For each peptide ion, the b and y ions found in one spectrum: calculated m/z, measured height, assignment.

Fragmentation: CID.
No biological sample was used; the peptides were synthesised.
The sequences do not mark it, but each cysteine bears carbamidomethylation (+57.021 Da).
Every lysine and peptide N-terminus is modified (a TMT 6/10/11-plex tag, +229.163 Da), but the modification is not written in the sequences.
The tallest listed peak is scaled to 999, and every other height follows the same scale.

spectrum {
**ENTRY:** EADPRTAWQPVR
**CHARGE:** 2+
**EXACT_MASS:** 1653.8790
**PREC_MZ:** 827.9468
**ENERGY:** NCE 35
"Product m/z","height","label"
"359.213","30","b1"
"371.240","20","y3"
"429.235","60","y7^2"
"430.250","30","b2"
"499.299","10","y4"
"545.277","929","b3"
"555.812","999","y9^2"
"648.844","20","y11^2"
"685.378","10","y5"
"740.891","40","b11^2"
"756.415","20","y6"
"798.431","160","b5"
"857.463","50","y7"
"1110.617","789","y9"
"1480.775","10","b11"
}

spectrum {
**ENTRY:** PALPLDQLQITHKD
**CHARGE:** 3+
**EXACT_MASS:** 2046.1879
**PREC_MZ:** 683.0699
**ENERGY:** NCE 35
"Product m/z","height","label"
"314.684","154","y3^2"
"365.208","154","y4^2"
"398.260","154","b2"
"421.750","77","y5^2"
"485.780","346","y6^2"
"491.303","461","y2"
"511.344","999","b3"
"542.322","307","y7^2"
"606.351","192","y8^2"
"608.397","77","b4"
"628.362","730","y3"
"663.864","461","y9^2"
"720.406","38","y10^2"
"721.481","307","b5"
"729.409","884","y4"
"768.933","307","y11^2"
"778.954","77","b12^2"
"825.475","77","y12^2"
"836.508","576","b6"
"842.493","384","y5"
"964.567","423","b7"
"970.552","154","y6"
"1077.651","231","b8"
"1083.636","77","y7"
"1205.709","192","b9"
"1211.695","38","y8"
"1318.793","77","b10"
"1419.841","38","b11"
}

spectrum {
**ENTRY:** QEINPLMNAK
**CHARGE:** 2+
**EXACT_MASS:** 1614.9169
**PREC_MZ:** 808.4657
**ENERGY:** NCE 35
"Product m/z","height","label"
"358.229","190","b1"
"376.276","270","y1"
"447.313","170","y2"
"451.770","10","y6^2"
"487.271","579","b2"
"561.356","350","y3"
"565.334","10","y8^2"
"600.355","380","b3"
"629.855","10","y9^2"
"692.396","250","y4"
"714.398","899","b4"
"811.451","30","b5"
"902.533","999","y6"
"924.535","210","b6"
"1016.576","589","y7"
"1055.576","190","b7"
"1129.660","310","y8"
"1169.619","180","b8"
"1240.656","190","b9"
"1258.703","240","y9"
}

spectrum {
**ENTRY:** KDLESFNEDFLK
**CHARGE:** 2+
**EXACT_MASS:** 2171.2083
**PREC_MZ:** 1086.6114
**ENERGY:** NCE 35
"Product m/z","height","label"
"376.276","270","y1"
"489.360","130","y2"
"587.428","170","b1"
"589.845","10","b6^2"
"636.428","999","y3"
"646.866","10","b7^2"
"702.455","809","b2"
"711.387","40","b8^2"
"751.455","200","y4"
"768.901","340","b9^2"
"815.539","150","b3"
"842.435","110","b10^2"
"880.498","50","y5"
"898.977","90","b11^2"
"944.582","440","b4"
"994.541","110","y6"
"1031.614","70","b5"
"1141.609","90","y7"
"1178.682","80","b6"
"1228.641","380","y8"
"1292.725","120","b7"
"1357.684","90","y9"
"1421.768","190","b8"
"1470.768","460","y10"
"1536.795","879","b9"
"1585.795","180","y11"
"1683.863","110","b10"
"1796.947","190","b11"
}

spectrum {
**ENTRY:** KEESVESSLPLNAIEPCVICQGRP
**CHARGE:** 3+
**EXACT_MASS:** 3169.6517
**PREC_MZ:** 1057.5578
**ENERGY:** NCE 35
"Product m/z","height","label"
"329.193","10","y3"
"358.739","20","b2^2"
"415.221","10","y7^2"
"423.260","20","b3^2"
"457.252","30","y4"
"466.776","30","b4^2"
"516.310","40","b5^2"
"543.763","40","y9^2"
"580.832","80","b6^2"
"587.428","60","b1"
"617.282","150","y5"
"624.348","100","b7^2"
"664.826","10","y11^2"
"667.864","190","b8^2"
"700.345","30","y12^2"
"716.471","100","b2"
"724.406","380","b9^2"
"730.366","130","y6"
"757.366","90","y13^2"
"772.932","90","b10^2"
"813.908","40","y14^2"
"829.435","250","y7"
"845.513","70","b3"
"862.435","190","y15^2"
"886.496","360","b12^2"
"918.977","80","y16^2"
"922.014","999","b13^2"
"932.545","60","b4"
"962.493","80","y17^2"
"978.556","689","b14^2"
"989.466","100","y8"
"1006.009","20","y18^2"
"1031.614","230","b5"
"1043.078","360","b15^2"
"1070.530","30","y19^2"
"1086.518","949","y9"
"1091.604","30","b16^2"
"1120.064","20","y20^2"
"1160.656","70","b6"
"1163.580","30","y21^2"
"1171.619","50","b17^2"
"1215.561","549","y10"
"1221.154","80","b18^2"
"1247.688","30","b7"
"1277.696","180","b19^2"
"1292.623","20","y23^2"
"1328.645","250","y11"
"1334.720","80","b8"
"1357.711","60","b20^2"
"1399.682","120","y12"
"1421.740","60","b21^2"
"1447.804","330","b9"
"1450.251","60","b22^2"
"1513.725","70","y13"
"1528.302","10","b23^2"
"1626.809","20","y14"
"1657.941","20","b11"
"1723.862","190","y15"
"1771.984","10","b12"
"1956.105","30","b14"
}